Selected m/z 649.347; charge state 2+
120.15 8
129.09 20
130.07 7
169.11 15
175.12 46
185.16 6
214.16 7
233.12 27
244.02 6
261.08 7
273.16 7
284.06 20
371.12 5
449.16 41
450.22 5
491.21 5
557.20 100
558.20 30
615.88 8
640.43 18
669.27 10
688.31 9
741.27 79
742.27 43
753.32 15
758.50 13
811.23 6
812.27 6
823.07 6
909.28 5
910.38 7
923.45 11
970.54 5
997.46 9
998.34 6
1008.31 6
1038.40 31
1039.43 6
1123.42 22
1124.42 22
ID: [+42.0106]-AGLSVRDPAVDR (confidence 0.99)
Modifications: acetylation on the N-terminus
Chemical formula: C54H92N18O19
Intensity explained: 57%
Cleavages seen: 4 of 11
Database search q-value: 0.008
Precursor neutral mass: 1296.679 Da
Order not fixed by the main ion series: A1-L3, S4-D7, P8-V10
Fragment assignments:
y1: 175.12
y2-NH3: 273.16
b3: 284.06
y5: 557.20
y5 isotope: 558.20
precursor-H2O^2: 640.43
b7: 741.27
b7 isotope: 742.27
y7-NH3: 811.23
y8-NH3: 910.38
y9-NH3: 997.46
y9-NH3 isotope: 998.34
b10: 1008.31
b11: 1123.42

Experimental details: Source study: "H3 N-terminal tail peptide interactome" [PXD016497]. This one is from Xenopus laevis. Proteins were digested with trypsin. Spectra from Orbitrap Fusion, fragmentation method HCD. Expect fragment mass errors of up to 0.5 m/z.